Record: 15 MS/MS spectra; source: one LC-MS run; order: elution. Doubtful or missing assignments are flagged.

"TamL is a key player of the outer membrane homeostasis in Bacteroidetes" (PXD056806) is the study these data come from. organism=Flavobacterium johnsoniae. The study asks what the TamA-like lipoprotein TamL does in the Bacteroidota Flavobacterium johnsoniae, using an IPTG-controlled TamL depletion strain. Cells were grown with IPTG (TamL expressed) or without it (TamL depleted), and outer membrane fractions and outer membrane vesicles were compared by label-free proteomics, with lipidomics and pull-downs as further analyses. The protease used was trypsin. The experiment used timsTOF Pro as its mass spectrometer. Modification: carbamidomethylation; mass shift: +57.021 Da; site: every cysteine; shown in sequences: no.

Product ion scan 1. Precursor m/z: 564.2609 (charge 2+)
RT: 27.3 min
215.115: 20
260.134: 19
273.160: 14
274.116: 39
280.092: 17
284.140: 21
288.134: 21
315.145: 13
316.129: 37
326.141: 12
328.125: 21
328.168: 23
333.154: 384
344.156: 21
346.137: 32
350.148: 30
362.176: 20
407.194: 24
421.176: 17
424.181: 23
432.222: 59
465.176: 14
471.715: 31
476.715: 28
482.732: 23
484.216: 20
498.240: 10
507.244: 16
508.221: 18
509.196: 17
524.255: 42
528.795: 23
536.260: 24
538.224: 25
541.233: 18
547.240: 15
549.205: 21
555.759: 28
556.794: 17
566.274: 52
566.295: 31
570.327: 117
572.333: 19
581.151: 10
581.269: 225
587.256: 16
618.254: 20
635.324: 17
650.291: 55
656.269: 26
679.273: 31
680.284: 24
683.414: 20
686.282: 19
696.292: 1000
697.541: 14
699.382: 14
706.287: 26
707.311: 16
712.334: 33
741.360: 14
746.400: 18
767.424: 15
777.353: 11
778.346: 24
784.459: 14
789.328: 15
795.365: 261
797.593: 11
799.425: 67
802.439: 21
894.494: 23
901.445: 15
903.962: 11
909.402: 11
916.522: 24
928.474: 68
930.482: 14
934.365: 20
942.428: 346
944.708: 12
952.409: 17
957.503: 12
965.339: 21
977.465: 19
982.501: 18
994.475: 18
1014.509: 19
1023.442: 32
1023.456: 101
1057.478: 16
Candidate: GYDFVNNGNK - 0.40
Ions assigned: 696.292 [b(6)+] | 432.222 [y(4)+] | 679.273 [b(6)-NH3+] | 465.176 [b(4)-H2O+]

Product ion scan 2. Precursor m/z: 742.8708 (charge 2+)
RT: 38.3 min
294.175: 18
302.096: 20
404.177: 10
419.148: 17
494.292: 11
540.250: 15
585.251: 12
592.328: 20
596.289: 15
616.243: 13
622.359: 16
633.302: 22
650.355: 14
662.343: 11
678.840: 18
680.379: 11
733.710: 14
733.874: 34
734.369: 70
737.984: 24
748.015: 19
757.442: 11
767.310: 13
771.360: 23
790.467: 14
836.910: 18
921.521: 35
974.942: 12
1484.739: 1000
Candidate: EGDYVNKGQSLFK - 0.90
Chemical formula: C66H101N17O22; Theoretical neutral mass: 1483.7307 Da
Ions assigned: 1484.739 [parent+] | 734.369 [parent-NH3++] | 921.521 [y(8)+] | 733.874 [parent-H2O++] | 302.096 [b(3)+] | 592.328 [y(10)++] | 294.175 [y(2)+] | 622.359 [y(5)+] | 596.289 [b(11)++] | 494.292 [y(4)+] | 662.343 [y(6)-NH3+]

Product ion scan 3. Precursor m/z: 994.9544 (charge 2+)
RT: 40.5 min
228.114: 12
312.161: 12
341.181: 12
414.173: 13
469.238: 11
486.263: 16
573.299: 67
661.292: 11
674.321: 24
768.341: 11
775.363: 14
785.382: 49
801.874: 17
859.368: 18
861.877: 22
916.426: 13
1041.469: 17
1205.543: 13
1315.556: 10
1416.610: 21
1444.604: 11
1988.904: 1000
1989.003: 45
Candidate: TGLCLETEHYPDSPNQK - 0.90
Chemical formula: C84H129N23O31S; Theoretical neutral mass: 1987.8946 Da
Ions assigned: 1988.904 [parent+] | 573.299 [y(5)+] | 785.382 [y(7)+] | 674.321 [b(6)+] | 1416.610 [b(12)+] | 859.368 [y(14)++] | 1041.469 [b(9)+] | 486.263 [y(4)+] | 775.363 [b(7)+] | 414.173 [b(4)-H2O+] | 768.341 [y(7)-NH3+] | 469.238 [y(4)-NH3+]

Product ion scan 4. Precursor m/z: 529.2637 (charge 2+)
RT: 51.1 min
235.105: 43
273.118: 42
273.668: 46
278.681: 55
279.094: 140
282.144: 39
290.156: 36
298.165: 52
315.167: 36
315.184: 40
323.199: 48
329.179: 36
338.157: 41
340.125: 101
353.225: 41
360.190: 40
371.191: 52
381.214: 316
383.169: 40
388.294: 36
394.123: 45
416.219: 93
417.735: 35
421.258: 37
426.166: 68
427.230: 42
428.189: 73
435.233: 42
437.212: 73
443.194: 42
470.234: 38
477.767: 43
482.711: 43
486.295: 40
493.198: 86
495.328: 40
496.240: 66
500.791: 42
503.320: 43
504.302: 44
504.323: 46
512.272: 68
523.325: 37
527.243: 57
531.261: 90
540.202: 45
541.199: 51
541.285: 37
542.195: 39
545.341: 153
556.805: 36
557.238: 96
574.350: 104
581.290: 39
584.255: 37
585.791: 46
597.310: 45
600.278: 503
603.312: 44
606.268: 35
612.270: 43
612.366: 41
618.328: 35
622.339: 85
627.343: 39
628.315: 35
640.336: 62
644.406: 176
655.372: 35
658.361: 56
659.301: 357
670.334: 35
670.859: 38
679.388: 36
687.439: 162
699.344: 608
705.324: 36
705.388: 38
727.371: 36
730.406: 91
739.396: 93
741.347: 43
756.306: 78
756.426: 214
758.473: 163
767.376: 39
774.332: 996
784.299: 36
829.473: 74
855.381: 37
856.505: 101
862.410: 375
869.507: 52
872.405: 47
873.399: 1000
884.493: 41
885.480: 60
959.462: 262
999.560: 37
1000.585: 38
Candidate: ALVDYDFSK - 0.99
Chemical formula: C49H72N10O16; Theoretical neutral mass: 1056.5128 Da
Ions assigned: 873.399 [y(7)+] | 774.332 [y(6)+] | 659.301 [y(5)+] | 381.214 [y(3)+] | 426.166 [internal-YDF] | 496.240 [y(4)+] | 394.123 [internal-DYD] | 855.381 [y(7)-H2O+]

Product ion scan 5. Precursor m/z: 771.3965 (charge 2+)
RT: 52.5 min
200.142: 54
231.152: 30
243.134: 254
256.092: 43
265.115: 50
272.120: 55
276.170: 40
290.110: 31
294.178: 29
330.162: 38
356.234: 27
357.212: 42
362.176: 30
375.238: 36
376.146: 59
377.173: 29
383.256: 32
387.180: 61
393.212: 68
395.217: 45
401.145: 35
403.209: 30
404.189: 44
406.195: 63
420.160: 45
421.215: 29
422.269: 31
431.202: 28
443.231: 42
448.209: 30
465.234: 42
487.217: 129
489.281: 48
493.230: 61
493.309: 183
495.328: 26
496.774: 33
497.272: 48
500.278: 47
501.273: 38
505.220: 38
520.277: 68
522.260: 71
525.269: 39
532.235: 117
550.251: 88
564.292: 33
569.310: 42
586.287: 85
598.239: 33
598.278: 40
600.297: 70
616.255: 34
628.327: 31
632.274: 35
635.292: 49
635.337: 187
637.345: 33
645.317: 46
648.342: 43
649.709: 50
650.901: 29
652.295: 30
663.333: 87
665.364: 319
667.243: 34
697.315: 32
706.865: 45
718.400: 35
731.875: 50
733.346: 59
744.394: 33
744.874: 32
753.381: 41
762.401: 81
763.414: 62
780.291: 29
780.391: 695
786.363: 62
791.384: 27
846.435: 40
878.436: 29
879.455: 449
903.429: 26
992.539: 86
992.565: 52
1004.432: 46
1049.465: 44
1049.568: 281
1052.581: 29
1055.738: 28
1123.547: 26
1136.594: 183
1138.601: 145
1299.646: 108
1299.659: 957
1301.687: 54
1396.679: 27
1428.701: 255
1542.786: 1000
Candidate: LEYSGLVDGDAKFK - 0.99
Chemical formula: C70H108N16O23; Theoretical neutral mass: 1540.7773 Da
Ions assigned: 1299.659 [y(12)+] | 780.391 [y(7)+] | 879.455 [y(8)+] | 665.364 [y(6)+] | 1049.568 [y(10)+] | 1428.701 [y(13)+] | 243.134 [b(2)+] | 635.337 [a(6)+] | 493.309 [y(4)+] | 1136.594 [y(11)+] | 532.235 [b(5)-H2O+] | 550.251 [b(5)+] | 663.333 [b(6)+] | 992.539 [y(9)+] | 762.401 [b(7)+] | 406.195 [b(3)+] | 493.230 [b(4)+] | 645.317 [b(6)-H2O+] | 1049.465 [b(10)+] | 648.342 [y(6)-NH3+] | 357.212 [internal-SGLV] | 465.234 [a(4)+] | 276.170 [y(2)-H2O+] | 496.774 [y(9)++] | 744.394 [b(7)-H2O+] | 422.269 [y(3)+] | 294.178 [y(2)+]

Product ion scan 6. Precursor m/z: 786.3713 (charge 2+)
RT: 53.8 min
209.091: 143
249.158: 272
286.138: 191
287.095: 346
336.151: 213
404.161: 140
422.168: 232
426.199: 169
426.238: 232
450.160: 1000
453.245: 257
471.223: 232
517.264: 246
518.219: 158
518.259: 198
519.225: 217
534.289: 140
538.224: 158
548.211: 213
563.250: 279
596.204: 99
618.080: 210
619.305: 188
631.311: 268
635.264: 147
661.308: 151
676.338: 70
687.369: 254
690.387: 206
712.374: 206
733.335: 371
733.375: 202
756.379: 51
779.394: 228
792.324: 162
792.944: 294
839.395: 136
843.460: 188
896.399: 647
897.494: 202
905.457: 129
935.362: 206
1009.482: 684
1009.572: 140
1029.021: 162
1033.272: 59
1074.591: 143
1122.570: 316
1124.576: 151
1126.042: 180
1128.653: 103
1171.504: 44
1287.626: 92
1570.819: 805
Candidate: NGDYLLYDTDPASK - 0.90
Chemical formula: C69H102N16O26; Theoretical neutral mass: 1570.7151 Da
Ions assigned: 450.160 [b(4)+] | 1009.482 [y(9)+] | 896.399 [y(8)+] | 733.335 [y(7)+] | 287.095 [b(3)+] | 1122.570 [y(10)+] | 563.250 [b(5)+] | 517.264 [y(5)+] | 422.168 [a(4)+] | 839.395 [b(7)+] | 676.338 [b(6)+]

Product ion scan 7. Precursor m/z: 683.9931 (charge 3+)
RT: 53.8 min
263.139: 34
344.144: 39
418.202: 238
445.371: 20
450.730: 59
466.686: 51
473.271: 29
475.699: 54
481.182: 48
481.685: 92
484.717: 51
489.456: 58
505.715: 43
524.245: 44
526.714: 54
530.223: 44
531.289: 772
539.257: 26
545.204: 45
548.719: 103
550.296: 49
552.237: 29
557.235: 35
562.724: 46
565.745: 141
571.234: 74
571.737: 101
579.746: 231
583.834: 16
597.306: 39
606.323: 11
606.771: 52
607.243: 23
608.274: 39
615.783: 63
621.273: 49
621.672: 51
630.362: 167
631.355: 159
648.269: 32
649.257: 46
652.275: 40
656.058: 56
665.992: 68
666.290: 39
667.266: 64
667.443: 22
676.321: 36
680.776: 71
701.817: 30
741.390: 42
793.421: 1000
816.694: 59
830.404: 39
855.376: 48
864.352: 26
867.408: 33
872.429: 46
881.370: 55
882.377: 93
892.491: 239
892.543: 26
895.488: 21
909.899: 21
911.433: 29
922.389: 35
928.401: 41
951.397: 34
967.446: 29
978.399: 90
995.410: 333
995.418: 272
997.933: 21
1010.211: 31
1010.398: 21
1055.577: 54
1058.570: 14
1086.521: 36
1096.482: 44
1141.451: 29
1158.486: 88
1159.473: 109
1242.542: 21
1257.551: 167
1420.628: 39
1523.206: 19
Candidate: DVEHANTNNYVYVIGADR - 0.99
Chemical formula: C88H132N26O31; Theoretical neutral mass: 2048.9552 Da
Ions assigned: 793.421 [y(7)+] | 531.289 [y(5)+] | 995.418 [b(9)+] | 892.491 [y(8)+] | 418.202 [y(4)+] | 579.746 [b(10)++] | 630.362 [y(6)+] | 1257.551 [b(11)+] | 571.737 [b(10)-NH3++ isotope] | 978.399 [b(9)-NH3+] | 1158.486 [b(10)+] | 571.234 [b(10)-NH3++] | 881.370 [b(8)+] | 649.257 [b(6)-NH3+] | 524.245 [a(5)+] | 344.144 [b(3)+] | 1420.628 [b(12)+] | 666.290 [b(6)+] | 263.139 [internal-YV] | 648.269 [b(6)-H2O+] | 701.817 [b(12)-H2O++] | 552.237 [b(5)+] | 1141.451 [b(10)-NH3+] | 864.352 [b(8)-NH3+]

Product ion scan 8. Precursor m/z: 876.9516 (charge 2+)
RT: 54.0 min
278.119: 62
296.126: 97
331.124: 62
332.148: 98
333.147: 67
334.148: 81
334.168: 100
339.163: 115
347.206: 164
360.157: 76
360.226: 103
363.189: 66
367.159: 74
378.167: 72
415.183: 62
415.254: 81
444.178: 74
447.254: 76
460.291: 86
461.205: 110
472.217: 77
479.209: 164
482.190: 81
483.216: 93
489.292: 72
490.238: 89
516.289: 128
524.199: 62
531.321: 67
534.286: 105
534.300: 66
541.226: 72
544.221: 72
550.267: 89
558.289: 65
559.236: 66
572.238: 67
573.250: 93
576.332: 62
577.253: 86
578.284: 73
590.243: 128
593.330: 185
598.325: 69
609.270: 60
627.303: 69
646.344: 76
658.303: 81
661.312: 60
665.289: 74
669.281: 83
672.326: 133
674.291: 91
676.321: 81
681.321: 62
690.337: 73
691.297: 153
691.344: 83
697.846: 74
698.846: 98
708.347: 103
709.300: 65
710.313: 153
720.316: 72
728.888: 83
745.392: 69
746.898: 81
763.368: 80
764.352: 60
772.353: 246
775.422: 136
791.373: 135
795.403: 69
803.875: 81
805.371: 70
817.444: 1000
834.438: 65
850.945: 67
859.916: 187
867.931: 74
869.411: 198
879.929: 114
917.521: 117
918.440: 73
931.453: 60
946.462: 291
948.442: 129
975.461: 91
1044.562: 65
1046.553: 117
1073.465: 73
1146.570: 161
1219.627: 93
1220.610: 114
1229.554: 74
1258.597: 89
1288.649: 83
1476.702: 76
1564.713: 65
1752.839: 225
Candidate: LFVSSSSEVPGSASASIK - 0.90
Chemical formula: C76H125N19O28; Theoretical neutral mass: 1751.8941 Da
Ions assigned: 817.444 [y(9)+] | 516.289 [b(5)-H2O+] | 534.286 [b(5)+] | 360.226 [b(3)+] | 708.347 [b(7)+] | 1219.627 [y(13)+] | 1288.649 [y(14)-H2O+] | 447.254 [b(4)+] | 646.344 [y(7)-NH3+] | 867.931 [parent-H2O++] | 690.337 [b(7)-H2O+] | 918.440 [b(9)-H2O+] | 558.289 [y(12)-NH3++] | 576.332 [y(6)+]

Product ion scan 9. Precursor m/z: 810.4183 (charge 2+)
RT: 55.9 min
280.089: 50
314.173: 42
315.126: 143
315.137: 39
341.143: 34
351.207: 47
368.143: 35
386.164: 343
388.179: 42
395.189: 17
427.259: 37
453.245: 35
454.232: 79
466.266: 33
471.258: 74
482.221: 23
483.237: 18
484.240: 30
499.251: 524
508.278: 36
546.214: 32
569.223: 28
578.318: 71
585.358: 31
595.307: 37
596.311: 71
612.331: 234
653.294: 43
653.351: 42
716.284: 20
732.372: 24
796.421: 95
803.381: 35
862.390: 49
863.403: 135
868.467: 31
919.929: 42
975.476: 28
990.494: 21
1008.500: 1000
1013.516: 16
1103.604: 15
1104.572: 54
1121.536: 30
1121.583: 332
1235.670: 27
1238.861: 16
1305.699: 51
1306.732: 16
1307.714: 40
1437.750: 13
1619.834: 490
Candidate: NAEAIIPDAFDSTKK - 0.90
Chemical formula: C71H114N18O25; Theoretical neutral mass: 1618.8203 Da
Ions assigned: 1008.500 [y(9)+] | 499.251 [b(5)+] | 1619.834 [parent+] | 386.164 [b(4)+] | 1121.583 [y(10)+] | 612.331 [b(6)+] | 315.126 [b(3)+] | 796.421 [y(7)+] | 471.258 [a(5)+] | 578.318 [y(5)+] | 1104.572 [y(10)-NH3+] | 1305.699 [y(12)+] | 314.173 [internal-EAI] | 653.351 [y(12)++] | 595.307 [b(6)-NH3+] | 546.214 [internal-PDAFD] | 482.221 [b(5)-NH3+] | 990.494 [y(9)-H2O+]

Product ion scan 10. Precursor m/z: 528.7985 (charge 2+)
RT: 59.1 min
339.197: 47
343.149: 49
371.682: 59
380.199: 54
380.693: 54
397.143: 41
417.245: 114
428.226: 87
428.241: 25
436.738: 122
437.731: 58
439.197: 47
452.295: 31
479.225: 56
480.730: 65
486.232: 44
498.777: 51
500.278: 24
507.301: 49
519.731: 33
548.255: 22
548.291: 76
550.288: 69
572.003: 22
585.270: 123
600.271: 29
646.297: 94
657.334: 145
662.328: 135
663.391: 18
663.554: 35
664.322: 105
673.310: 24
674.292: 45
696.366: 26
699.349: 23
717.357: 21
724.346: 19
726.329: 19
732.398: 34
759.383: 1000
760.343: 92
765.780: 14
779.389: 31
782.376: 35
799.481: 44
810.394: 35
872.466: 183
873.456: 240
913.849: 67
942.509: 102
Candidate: AIIPNMIER - 0.99
Chemical formula: C46H81N13O13S; Theoretical neutral mass: 1055.5798 Da
Ions assigned: 759.383 [y(6)+] | 872.466 [y(7)+] | 662.328 [y(5)+] | 585.270 [internal-PNMIE] | 436.738 [y(7)++] | 417.245 [y(3)+] | 428.226 [y(7)-NH3++] | 548.291 [y(4)+] | 371.682 [y(6)-NH3++] | 380.199 [y(6)++]

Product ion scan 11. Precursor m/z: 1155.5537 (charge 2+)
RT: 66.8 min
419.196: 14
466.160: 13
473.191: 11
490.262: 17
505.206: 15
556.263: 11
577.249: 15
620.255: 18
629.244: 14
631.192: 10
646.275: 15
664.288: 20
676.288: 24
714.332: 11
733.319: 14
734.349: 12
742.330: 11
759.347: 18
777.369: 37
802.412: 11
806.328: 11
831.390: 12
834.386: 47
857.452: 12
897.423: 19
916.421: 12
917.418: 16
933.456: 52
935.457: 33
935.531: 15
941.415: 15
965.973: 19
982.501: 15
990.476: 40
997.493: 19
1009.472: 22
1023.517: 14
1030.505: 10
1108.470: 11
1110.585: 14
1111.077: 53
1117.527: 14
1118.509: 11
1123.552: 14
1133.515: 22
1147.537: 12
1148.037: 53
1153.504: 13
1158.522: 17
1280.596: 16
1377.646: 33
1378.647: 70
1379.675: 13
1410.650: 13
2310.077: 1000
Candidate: MNAM(+15.99)ISLGVPYSAQDVENAQR - 0.75 or M(+15.99)NAMISLGVPYSAQDVENAQR - 0.20
Ions assigned (first sequence): 933.456 [b(9)+] | 834.386 [b(8)+] | 777.369 [b(7)+] | 1377.646 [y(12)+] | 664.288 [b(6)+] | 997.493 [y(18)++] | 759.347 [b(7)-H2O+] | 1280.596 [b(12)+] | 577.249 [b(5)+] | 646.275 [b(6)-H2O+] | 1117.527 [y(10)+] | 1123.552 [parent-CH4SO++] | 831.390 [y(7)+] | 916.421 [b(9)-NH3+] | 1030.505 [b(10)+]

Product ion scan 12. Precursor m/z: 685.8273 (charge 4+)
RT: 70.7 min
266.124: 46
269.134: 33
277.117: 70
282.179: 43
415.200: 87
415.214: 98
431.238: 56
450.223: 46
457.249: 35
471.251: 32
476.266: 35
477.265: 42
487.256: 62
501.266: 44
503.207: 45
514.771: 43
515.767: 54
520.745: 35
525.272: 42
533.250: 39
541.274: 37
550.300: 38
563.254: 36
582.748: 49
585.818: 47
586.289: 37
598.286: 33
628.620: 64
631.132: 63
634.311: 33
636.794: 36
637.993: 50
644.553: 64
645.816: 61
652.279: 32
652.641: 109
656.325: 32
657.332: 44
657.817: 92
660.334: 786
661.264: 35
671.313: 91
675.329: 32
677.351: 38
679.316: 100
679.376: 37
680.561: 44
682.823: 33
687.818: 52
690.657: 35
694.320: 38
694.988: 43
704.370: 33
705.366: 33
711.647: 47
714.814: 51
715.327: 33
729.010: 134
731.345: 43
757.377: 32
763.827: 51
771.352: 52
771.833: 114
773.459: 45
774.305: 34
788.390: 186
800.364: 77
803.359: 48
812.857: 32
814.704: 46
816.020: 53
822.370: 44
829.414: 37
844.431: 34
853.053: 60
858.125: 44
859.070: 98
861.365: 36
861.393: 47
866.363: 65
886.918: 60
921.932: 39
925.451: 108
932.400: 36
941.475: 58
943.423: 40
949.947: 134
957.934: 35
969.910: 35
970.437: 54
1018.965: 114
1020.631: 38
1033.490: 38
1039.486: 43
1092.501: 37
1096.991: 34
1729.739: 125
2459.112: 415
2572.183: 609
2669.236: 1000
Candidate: APLFEFHGLSVDCIDNHQPSTEAR - 0.99
Chemical formula: C119H178N34O39S; Theoretical neutral mass: 2739.2711 Da
Ions assigned: 2669.236 [y(23)+] | 660.334 [y(6)+] | 2572.183 [y(22)+] | 2459.112 [y(21)+] | 788.390 [y(7)+] | 949.947 [y(17)++] | 771.833 [y(13)++] | 925.451 [y(8)+] | 679.316 [y(18)+++] | 277.117 [internal-FE] | 487.256 [internal-PLFE] | 771.352 [y(20)+++] | 266.124 [internal-HQ] | 450.223 [b(8)++] | 657.332 [b(12)++] | 282.179 [b(3)+] | 1039.486 [y(9)+] | 694.320 [b(18)+++] | 541.274 [b(10)-H2O++] | 634.311 [y(11)++] | 705.366 [b(6)+] | 812.857 [y(14)-NH3++]

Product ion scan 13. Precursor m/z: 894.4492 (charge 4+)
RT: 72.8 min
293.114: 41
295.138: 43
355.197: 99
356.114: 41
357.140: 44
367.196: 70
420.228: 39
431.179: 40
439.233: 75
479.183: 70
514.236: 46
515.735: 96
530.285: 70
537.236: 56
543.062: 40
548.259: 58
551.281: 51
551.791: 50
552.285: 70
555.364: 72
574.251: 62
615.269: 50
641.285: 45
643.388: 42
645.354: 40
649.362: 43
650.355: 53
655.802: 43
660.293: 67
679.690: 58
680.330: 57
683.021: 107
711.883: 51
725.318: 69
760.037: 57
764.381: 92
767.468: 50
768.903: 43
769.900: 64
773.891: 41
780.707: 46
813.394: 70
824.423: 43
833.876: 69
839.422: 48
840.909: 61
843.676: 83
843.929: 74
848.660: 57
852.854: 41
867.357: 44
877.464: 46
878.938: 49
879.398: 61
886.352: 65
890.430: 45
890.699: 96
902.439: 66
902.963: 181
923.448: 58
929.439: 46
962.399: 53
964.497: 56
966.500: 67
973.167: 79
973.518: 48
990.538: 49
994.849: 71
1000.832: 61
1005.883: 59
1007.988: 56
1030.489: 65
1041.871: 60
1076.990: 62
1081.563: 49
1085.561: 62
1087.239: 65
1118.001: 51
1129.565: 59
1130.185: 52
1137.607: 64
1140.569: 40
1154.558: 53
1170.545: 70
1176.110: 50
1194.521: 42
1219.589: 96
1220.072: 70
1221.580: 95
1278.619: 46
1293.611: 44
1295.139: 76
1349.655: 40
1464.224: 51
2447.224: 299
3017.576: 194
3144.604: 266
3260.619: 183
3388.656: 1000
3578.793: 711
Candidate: SVEDEVTNRVPASFLQEHDNAVFILDKEASSK - 0.90
Chemical formula: C155H244N42O55; Theoretical neutral mass: 3573.7587 Da
Ions assigned: 3388.656 [y(30)+] | 3144.604 [y(28)+] | 355.197 [internal-VPAS] | 515.735 [b(9)++] | 1219.589 [b(22)++] | 764.381 [y(7)+] | 439.233 [y(8)++] | 813.394 [b(22)+++] | 1030.489 [b(9)+] | 1137.607 [y(10)+] | 1129.565 [b(10)+] | 680.330 [b(18)+++] | 760.037 [y(20)+++] | 990.538 [y(9)+] | 973.518 [y(9)-NH3+] | 877.464 [y(8)+] | 641.285 [b(6)-H2O+] | 649.362 [y(6)+] | 768.903 [y(14)++] | 431.179 [b(4)+] | 645.354 [y(12)-H2O++] | 1349.655 [b(24)++]

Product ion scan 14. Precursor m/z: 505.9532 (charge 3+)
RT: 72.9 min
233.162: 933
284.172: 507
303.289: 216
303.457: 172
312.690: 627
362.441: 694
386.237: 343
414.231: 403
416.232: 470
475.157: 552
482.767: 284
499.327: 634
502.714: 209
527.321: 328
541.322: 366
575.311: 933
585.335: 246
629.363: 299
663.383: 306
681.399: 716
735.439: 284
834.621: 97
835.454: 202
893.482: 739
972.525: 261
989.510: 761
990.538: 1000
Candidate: KDGLIPGFIEGIEK - 0.90
Chemical formula: C70H114N16O21; Theoretical neutral mass: 1514.8344 Da
Ions assigned: 575.311 [y(5)+] | 681.399 [b(7)+] | 499.327 [a(5)+] | 312.690 [b(6)++] | 414.231 [b(4)+] | 527.321 [b(5)+] | 663.383 [b(7)-H2O+] | 835.454 [y(7)+]

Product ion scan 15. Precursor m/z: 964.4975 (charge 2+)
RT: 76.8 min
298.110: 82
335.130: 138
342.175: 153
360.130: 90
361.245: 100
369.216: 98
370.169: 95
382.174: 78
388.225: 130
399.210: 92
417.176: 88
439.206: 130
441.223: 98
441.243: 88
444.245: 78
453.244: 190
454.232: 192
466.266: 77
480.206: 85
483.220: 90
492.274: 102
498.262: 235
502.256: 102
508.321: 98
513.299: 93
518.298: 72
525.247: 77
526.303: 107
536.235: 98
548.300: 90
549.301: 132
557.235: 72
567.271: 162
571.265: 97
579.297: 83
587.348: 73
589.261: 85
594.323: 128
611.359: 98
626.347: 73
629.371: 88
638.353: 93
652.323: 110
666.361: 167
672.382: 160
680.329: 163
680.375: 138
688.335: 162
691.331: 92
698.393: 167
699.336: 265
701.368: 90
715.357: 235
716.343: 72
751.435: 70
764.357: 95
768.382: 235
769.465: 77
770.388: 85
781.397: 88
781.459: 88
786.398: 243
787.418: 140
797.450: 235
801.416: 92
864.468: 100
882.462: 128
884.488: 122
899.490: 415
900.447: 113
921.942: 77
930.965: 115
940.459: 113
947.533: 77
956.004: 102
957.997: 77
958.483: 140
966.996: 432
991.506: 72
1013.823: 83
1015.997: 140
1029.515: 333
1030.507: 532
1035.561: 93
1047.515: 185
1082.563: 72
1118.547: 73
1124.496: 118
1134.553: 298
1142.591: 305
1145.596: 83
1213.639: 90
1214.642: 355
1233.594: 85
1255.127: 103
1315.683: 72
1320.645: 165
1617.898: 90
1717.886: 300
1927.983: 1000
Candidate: TTALDNVALPMIYAGYSK - 0.90
Chemical formula: C87H138N20O27S; Theoretical neutral mass: 1926.9761 Da
Ions assigned: 899.490 [b(9)+] | 1029.515 [y(9)+] | 1142.591 [y(10)+] | 786.398 [b(8)+] | 715.357 [b(7)+] | 768.382 [b(8)-H2O+] | 454.232 [y(4)+] | 688.335 [y(6)+] | 882.462 [b(9)-NH3+] | 502.256 [b(5)+] | 956.004 [parent-NH3++] | 369.216 [b(4)-H2O+] | 801.416 [y(7)+] | 1213.639 [y(11)+]